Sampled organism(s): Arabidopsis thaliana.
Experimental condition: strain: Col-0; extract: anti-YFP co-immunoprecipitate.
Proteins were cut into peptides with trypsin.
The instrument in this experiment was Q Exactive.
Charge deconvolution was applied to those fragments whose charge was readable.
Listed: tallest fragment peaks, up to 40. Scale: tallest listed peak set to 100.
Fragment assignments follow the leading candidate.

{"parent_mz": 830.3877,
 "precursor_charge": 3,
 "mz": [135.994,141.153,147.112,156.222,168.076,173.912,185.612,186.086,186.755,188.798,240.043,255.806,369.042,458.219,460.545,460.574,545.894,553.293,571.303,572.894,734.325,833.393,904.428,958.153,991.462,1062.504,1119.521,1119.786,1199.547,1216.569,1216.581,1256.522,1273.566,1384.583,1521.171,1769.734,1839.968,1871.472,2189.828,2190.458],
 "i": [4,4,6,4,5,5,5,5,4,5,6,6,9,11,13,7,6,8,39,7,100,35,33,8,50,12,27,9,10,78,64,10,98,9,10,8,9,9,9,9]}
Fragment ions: [(147.11, "y1 +K"), (734.33, "y7"), (833.39, "y8 +V"), (904.43, "y9 +A"), (991.46, "y10 +S"), (1062.50, "y11 +A"), (1119.52, "y12 +G"), (1216.58, "y13 +P"), (186.09, "b2 +NA"), (1273.57, "b15"), (1199.55, "y13-NH3"), (168.08, "b2-H2O")]
Peptide call: NAGGSKPSSGSAGTNPGASAVGNGETEK
Estimated confidence: 90%
Intensity explained: 59%
Bonds covered: 9 of 27
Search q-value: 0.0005
Precursor neutral mass: 2488.141 Da
Order taken from the database: N1-A2, G3-N15, G22-E27